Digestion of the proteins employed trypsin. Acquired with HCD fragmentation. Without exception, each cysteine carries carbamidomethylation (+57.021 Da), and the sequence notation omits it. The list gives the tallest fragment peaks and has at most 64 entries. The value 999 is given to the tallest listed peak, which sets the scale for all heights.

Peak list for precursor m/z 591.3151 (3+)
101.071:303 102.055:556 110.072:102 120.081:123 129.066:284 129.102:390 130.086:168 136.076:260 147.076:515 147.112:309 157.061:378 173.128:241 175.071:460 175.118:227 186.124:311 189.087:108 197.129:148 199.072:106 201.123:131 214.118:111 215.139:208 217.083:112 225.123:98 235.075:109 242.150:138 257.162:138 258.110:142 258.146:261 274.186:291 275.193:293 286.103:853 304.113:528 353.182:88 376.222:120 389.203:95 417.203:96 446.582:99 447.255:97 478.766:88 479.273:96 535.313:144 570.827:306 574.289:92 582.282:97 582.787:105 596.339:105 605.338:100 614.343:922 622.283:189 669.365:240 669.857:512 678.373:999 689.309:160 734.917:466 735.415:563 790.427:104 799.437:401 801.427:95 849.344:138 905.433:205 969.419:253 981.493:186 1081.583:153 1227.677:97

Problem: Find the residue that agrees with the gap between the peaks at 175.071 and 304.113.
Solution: It works out to 129.042, which fits glutamate (E) (residue mass 129.043).

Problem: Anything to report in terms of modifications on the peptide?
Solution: No, there is none to report.

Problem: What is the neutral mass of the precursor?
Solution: 1770.923 Da; that is (m/z − 1.00728) times 3.

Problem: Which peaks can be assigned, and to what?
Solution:
y1 +K	147.112
y3 +TQ	376.222
y4 +A	447.255
y9(2+)	478.766
y10(2+) +I	535.313
y11(2+) +A	570.827
y12 +S	1227.677
y12(2+)	614.343
y13(2+) +Q	678.373
y14(2+) +I	734.917
y15(2+) +E	799.437
b2 +SS	175.071
b3 +E	304.113
y1-H2O	129.102
y1-NH3	130.086
y2-H2O	257.162
y2-NH3	258.146
y12-H2O(2+)	605.338
y13-H2O(2+)	669.365
y13-NH3(2+)	669.857
y15-H2O(2+)	790.427
b2-H2O	157.061
b3-H2O	286.103
a2	147.076
int(AG)	129.066
int(SE-CO)	189.087
int(SE-H2O)	199.072
int(SE)	217.083
int(IQ)	242.150
imm. Q	101.071
imm. E	102.055
y14(2+)+i	735.415

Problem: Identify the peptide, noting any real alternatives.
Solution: SSEIQSAIRPAGQATQK (confidence 99%)

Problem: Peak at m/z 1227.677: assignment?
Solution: The ion y12 accounts for m/z 1227.677: the last 12 residues (SAIRPAGQATQK), charge 1+.